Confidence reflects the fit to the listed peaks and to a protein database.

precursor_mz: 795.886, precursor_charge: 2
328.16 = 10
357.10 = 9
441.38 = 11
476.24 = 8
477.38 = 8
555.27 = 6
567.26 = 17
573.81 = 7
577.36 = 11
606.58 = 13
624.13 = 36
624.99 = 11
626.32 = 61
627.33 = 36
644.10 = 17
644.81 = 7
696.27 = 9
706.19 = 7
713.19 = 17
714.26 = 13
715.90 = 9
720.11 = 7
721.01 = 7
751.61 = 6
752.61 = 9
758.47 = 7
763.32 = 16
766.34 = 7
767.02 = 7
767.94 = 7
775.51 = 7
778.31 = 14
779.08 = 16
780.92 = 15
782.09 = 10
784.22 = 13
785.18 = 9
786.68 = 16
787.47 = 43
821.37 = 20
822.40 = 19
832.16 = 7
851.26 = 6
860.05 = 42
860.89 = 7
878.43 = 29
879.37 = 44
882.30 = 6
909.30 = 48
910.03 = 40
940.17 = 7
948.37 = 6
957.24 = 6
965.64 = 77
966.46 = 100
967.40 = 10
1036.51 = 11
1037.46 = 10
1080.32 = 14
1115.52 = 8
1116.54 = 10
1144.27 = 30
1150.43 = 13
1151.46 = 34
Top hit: C[Nethylmaleimide]VINASGPFTDSVR (prob. 99%)
Modified residues: N-ethylmaleimide on C1
Formula: C68H107N19O23S
Share of listed intensity explained: 28%
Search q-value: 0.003
From protein: Glycerol-3-phosphate dehydrogenase, mitochondrial (Gpd2, Q64521)
Residues: 285-298
Observed mass: 1589.757 Da
Residues the ladder does not order: C1-V2, P8-F9, D11-R14
Assigned peaks:
* 328.16 = b2
* 441.38 = b3
* 476.24 = y4
* 555.27 = b4
* 577.36 = y5
* 626.32 = b5
* 696.27 = b6-NH3
* 706.19 = y6-H2O
* 713.19 = b6
* 786.68 = parent-H2O++
* 821.37 = y7
* 878.43 = y8
* 948.37 = y9-NH3
* 965.64 = y9
* 1036.51 = y10
* 1115.52 = b10
* 1150.43 = y11

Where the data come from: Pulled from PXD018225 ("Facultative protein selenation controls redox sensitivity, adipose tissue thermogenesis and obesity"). Taxonomy: Mus musculus. Proteins were cut into peptides with trypsin. Acquisition: CID on LTQ Orbitrap Velos. Expect fragment mass errors of up to 0.5 m/z.